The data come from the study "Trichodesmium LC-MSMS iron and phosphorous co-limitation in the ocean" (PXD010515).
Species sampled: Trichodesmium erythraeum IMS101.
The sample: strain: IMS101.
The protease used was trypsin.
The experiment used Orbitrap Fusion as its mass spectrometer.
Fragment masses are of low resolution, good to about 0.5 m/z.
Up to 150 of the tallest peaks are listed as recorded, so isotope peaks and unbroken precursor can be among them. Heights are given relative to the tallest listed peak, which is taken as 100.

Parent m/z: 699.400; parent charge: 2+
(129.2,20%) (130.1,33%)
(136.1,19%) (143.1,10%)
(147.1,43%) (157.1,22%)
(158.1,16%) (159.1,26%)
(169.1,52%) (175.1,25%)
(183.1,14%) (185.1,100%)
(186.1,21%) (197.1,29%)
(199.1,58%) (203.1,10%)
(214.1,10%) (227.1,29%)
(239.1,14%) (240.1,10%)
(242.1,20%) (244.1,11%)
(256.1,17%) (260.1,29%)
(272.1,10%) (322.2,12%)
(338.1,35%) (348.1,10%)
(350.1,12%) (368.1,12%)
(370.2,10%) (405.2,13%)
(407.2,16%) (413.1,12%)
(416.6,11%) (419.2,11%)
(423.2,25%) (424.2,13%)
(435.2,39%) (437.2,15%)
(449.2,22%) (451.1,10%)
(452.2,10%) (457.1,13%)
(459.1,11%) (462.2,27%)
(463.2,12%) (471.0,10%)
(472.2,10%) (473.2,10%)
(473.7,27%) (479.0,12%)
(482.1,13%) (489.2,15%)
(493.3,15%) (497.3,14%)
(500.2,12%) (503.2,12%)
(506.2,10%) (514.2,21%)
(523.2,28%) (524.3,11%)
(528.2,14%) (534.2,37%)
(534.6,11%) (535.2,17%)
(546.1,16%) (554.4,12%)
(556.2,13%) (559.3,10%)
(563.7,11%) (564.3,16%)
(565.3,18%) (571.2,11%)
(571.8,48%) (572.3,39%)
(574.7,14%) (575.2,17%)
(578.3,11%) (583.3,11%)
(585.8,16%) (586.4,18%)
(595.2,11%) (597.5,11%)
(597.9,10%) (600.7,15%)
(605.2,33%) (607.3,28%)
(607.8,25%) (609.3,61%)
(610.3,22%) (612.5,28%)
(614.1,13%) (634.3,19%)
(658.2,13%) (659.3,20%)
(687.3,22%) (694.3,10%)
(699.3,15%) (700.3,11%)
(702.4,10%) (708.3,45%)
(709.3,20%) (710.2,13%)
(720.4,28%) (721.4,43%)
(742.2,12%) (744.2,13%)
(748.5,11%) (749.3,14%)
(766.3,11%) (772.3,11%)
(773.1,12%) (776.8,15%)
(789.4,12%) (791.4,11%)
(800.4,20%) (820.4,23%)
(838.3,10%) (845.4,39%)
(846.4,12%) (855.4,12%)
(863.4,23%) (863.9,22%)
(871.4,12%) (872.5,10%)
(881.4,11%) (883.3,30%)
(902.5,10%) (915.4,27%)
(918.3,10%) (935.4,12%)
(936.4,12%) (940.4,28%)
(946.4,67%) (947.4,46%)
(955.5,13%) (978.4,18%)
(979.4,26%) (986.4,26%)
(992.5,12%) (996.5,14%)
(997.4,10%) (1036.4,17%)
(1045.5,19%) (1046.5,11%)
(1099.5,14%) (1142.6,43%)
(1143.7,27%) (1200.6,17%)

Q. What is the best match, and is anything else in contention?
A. LAAPVTHVWYLK [0.99]

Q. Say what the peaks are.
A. 147.1 y1, 260.1 y2, 423.2 y3, 609.3 y4, 708.3 y5, 845.4 y6, 946.4 y7, 1045.5 y8, 1142.6 y9, 571.8 y9++, 185.1 b2, 256.1 b3, 452.2 b5, 789.4 b8, 242.1 y2-H2O, 405.2 y3-H2O, 157.1 a2, 136.1 imm Y, 159.1 imm W, 610.3 y4 isotope, 709.3 y5 isotope, 846.4 y6 isotope, 947.4 y7 isotope, 1046.5 y8 isotope, 1143.7 y9 isotope

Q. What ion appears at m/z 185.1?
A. The ion at m/z 185.1 is b2, corresponding to the first 2 residues (LA), charge 1+.